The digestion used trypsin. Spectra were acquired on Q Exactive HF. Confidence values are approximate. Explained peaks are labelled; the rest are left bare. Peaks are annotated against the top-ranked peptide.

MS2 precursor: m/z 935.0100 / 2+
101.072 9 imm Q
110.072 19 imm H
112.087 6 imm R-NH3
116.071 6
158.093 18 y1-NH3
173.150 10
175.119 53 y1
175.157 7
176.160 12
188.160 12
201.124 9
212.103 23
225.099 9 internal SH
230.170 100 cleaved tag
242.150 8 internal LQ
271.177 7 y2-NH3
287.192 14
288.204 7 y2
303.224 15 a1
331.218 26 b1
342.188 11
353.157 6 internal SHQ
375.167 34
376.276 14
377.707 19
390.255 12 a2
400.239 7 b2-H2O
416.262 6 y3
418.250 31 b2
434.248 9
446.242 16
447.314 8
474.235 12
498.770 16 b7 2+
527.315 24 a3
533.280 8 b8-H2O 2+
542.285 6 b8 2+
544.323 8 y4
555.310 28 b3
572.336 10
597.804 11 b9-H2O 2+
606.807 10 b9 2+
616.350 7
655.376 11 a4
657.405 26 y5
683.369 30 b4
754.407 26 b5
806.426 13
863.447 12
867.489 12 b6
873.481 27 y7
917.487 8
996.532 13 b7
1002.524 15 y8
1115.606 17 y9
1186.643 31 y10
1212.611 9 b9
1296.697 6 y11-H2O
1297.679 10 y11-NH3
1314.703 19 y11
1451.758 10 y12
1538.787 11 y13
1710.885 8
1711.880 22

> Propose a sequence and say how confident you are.
(tmt)-TSHQALESELQQLR
Confidence in the match: 99%

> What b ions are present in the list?
b1, b2, b3, b4, b5, b6, b7, b8 and b9.

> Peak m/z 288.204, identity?
The signal at m/z 288.204 is annotated y2: the last 2 residues (LR), charge 1+.

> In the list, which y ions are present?
y1, y2, y3, y4, y5, y7, y8, y9, y10, y11, y12 and y13.

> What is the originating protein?
Pre-B-cell leukemia transcription factor-interacting protein 1 (Pbxip1, Q3TVI8), residues 322 to 335.